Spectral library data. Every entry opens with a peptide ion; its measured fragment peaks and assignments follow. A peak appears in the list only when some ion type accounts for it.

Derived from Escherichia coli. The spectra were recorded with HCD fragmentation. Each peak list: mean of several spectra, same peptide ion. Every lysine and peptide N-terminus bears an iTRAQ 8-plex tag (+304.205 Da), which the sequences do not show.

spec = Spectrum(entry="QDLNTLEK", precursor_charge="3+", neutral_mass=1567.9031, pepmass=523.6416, m_z=[548.299, 451.319, 580.362, 305.210, 433.271, 775.427, 661.385, 102.056, 101.072, 562.351, 858.461, 693.448], intensity=[999, 756, 605, 467, 380, 332, 253, 235, 193, 183, 144, 138], annotation=["b2", "y1", "y2", "tag ion", "b1", "b4", "b3", "immonium E", "immonium Q", "y2-H2O", "b5-H2O", "y3"])
Match probability: 99%